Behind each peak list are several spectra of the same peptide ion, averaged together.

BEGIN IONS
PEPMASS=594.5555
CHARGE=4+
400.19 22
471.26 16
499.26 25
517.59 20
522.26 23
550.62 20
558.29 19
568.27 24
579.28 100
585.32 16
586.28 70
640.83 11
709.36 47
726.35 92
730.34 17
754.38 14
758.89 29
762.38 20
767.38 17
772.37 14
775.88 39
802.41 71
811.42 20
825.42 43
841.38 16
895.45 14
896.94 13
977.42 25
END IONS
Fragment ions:
522.26,y4
579.28,y5
726.35,y6
825.42,y7
640.83,y11++
709.36,y12++
758.89,y13++
802.41,y14++
895.45,y15++
400.19,b4
499.26,b5
586.28,b6
772.37,b7
775.88,b14++
517.59,b14+++
550.62,b15+++
568.27,b6-H2O
841.38,b8-H2O
767.38,b14-NH3++
471.26,a5
558.29,a6
Ranking:
1) RDGAVSWSVHRPTTVFGYSPR (secure)
Molecular formula: C106H159N33O30; Calculated mass: 2374.1931 Da; Intensity explained: 85%; Bond coverage: 11 of 20

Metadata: The sample under study is from Zea mays. Spectra were acquired by CID fragmentation.